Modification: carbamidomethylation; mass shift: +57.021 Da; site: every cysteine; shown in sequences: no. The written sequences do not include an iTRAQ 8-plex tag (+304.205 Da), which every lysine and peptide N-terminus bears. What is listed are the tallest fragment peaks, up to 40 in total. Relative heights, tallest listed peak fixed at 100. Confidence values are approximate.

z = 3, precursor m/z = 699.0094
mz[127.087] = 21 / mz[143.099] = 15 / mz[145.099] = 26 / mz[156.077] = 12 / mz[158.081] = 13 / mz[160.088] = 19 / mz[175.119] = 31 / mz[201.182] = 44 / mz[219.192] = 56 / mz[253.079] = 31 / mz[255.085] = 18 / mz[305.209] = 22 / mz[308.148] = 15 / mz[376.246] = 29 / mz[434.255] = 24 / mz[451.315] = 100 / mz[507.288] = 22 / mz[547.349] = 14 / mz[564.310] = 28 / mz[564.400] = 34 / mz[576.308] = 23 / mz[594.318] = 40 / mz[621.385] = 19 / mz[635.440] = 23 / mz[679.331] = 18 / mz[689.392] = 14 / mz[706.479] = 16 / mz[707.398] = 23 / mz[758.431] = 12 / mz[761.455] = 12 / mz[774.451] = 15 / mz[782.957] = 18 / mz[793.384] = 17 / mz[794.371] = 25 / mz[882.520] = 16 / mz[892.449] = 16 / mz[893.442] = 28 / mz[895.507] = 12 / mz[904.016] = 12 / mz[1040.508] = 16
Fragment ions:
| m/z | ion |
|---|---|
| 175.119 | y1 |
| 564.310 | y4 |
| 679.331 | y5 |
| 794.371 | y6 |
| 893.442 | y7 |
| 1040.508 | y8 |
| 376.246 | b1 |
| 507.288 | b2 |
| 594.318 | b3 |
| 707.398 | b4 |
| 576.308 | b3-H2O |
| 689.392 | b4-H2O |
| 305.209 | tag ion |
ID: AMSIM[+15.9949]NSFVN[+0.9840]DIFER
Match confidence: 0.55
Alternatives: AMSIM[+15.9949]N[+0.9840]SFVNDIFER, 0.30; AMSIM[+15.9949]NSFVNDIFER via the M+1 peak, 0.05
Precursor neutral mass: 2094.006 Da

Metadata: The biological material was derived from Penaeus vannamei. Recorded for this sample: material: hepatopancreas; treatment: white spot syndrome virus infection; time: 12 h post infection. Proteins were subjected to digestion with trypsin. Instrument for these spectra: Q Exactive HF.